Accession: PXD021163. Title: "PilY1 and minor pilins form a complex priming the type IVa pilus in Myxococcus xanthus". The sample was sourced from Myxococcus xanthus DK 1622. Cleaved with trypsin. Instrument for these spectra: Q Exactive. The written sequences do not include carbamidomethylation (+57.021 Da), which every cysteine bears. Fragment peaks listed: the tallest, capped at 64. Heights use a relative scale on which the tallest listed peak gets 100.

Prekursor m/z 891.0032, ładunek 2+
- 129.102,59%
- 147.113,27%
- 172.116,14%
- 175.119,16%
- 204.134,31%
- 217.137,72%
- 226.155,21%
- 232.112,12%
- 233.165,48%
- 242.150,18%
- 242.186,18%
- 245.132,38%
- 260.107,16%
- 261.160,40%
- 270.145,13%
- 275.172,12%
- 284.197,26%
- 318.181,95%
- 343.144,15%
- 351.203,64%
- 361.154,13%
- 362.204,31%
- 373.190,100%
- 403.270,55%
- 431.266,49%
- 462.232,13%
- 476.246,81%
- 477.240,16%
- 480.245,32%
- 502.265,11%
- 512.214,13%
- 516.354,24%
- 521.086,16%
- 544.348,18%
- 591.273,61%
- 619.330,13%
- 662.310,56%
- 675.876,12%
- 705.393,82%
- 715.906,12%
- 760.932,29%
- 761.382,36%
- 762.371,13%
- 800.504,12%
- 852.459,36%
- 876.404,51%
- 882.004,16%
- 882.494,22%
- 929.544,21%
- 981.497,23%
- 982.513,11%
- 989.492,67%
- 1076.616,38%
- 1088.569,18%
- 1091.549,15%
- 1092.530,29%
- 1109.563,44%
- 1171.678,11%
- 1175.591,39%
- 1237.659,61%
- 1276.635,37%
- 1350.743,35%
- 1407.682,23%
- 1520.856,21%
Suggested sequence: FLGLLKQEFPKEFGK
Estimated confidence: about even, 50%
Alternative assignments: FLGILKQEFPKEFGK [about even, 50%]
The sequence fits with Ile and with Leu.
Neutral mass: 1779.992 Da
Peak assignments (first sequence): y1+ at 147.11 | y2+ at 204.13 | y3+ at 351.20 | y4+ at 480.25 | y6+ at 705.39 | y7+ at 852.46 | y8+ at 981.50 | y9+ at 1109.56 | y10+ at 1237.66 | y10++ at 619.33 | y11+ at 1350.74 | y11++ at 675.88 | y13+ at 1520.86 | y13++ at 760.93 | b2+ at 261.16 | b3+ at 318.18 | b4+ at 431.27 | b5+ at 544.35 | b7+ at 800.50 | b8+ at 929.54 | b9+ at 1076.62 | b12++ at 715.91 | y1-H2O+ at 129.10 | y4-H2O+ at 462.23 | y9-H2O+ at 1091.55 | y9-NH3+ at 1092.53 | a2+ at 233.17 | a4+ at 403.27 | a5+ at 516.35 | p-H2O++ at 882.00 | p-NH3++ at 882.49 | int. PK at 226.16 | int. LK at 242.19 | int. LGL at 284.20 | int. EFPK at 502.27
Looks chimeric with: MIQMTSVLDVADNSGAK, 2+, precursor 890.43. Ions: b2+ at 245.13 | y3+ at 275.17 | y4+ at 362.20 | b3+ at 373.19 | y5+ at 476.25 | y6+ at 591.27 | y7+ at 662.31 | y8+ at 761.38 | y9+ at 876.40 | y10+ at 989.49 | y12+ at 1175.59 | y13+ at 1276.64 | y14+ at 1407.68